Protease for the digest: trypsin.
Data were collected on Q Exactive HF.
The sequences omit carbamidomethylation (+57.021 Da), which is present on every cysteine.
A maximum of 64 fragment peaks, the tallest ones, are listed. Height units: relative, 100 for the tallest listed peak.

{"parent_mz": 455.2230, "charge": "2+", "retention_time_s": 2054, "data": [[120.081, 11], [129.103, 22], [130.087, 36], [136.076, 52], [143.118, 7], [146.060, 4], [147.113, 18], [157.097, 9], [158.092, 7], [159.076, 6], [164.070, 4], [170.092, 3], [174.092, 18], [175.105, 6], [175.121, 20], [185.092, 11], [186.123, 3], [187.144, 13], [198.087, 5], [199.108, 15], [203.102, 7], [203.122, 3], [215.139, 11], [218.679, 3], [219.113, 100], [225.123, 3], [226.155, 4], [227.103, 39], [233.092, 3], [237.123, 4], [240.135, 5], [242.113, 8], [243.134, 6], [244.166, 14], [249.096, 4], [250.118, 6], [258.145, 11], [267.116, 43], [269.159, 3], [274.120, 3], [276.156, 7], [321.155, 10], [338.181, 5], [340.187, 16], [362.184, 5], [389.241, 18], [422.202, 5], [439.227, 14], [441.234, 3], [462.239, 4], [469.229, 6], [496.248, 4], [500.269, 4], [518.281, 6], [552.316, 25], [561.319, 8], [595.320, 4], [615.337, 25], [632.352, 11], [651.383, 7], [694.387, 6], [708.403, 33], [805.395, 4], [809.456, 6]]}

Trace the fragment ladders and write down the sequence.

Precursor m/z 455.2230, charge 2+, neutral mass 908.431 Da.

y series, read from the C-terminus, starting from water plus a proton (19.018):
y1 147.113: +128.095 = K
y2 276.156: +129.043 = E
y3 389.241: +113.085 = L/I
y4 518.281: +129.040 = E
y5 615.337: +97.056 = P
The gap from the last y ion to the whole peptide (MH+) is 294.10, which corresponds to a gap that could be F + M(+15.99), or M + Y

Together the steps give {294.10}PELEK, with each open stretch written as its mass. Leu and Ile weigh the same, so both are written L.

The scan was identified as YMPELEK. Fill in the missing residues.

294.10 Da is YM, whose residues add up to 294.104.
Calculated mass 908.431 Da; observed 908.431 Da.

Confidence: secure
Assigned peaks:
147.113 y1 +K
276.156 y2 +E
389.241 y3 +L
518.281 y4 +E
615.337 y5 +P
129.103 y1-18
130.087 y1-17
258.145 y2-18
500.269 y4-18
267.116 a2
340.187 PEL internal
469.229 PELE internal
136.076 imm Y
Likely interfering peptide: TTGVLTYR [z=2] - y1 175.121, b2 203.102, y2 338.181, y4 552.316, y5 651.383, y6 708.403, y7 809.456